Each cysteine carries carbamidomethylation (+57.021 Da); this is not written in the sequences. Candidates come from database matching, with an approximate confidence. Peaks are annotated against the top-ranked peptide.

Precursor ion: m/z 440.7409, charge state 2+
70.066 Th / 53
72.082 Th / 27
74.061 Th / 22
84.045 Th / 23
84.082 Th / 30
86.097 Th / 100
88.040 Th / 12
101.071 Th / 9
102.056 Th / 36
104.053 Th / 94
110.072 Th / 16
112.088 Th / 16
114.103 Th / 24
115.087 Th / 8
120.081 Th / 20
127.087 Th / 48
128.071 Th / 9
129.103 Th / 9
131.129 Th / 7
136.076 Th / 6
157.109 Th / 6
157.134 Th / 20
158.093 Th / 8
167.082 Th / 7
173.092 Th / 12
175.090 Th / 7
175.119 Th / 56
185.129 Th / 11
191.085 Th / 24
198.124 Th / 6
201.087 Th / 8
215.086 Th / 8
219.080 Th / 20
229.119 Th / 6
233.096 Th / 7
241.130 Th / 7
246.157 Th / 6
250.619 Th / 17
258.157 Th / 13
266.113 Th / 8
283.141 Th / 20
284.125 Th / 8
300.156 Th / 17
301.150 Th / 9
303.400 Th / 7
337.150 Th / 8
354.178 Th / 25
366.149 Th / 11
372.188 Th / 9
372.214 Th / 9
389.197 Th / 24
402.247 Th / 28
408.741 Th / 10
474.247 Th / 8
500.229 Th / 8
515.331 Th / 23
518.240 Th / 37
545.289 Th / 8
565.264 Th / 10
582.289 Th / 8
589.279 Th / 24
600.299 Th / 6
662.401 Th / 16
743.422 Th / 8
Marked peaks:
  86.097 imm(L/I)
  104.053 imm(M)
  175.119 y1
  518.240 b5-H2O
  402.247 y4
  72.082 imm(V)
  191.085 a2
  515.331 y5
  120.081 imm(F)
  219.080 b2
  112.088 imm(R-NH3)
  662.401 y6
  366.149 b3
  408.741 precursor-CH4SO^2+
  158.093 y1-NH3
  157.109 y1-H2O
  246.157 y2
Match: M(+15.99)AFLGVAR
Chance of being right: 0.99
Mods: oxidation on M1 | Chemical formula: C39H65N11O10S | Explained intensity: 43% | Bonds covered: 5 of 7 | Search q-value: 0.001 | Measured neutral mass: 879.467 Da | Cleavage: one end was not made by the enzyme | Residues the ladder does not order: M1-A2, G5-V6

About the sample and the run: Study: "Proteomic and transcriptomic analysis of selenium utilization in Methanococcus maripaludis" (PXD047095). Taxon: Methanococcus maripaludis. The peptides come from proteins digested with trypsin. MS/MS on Q Exactive, fragmentation by HCD.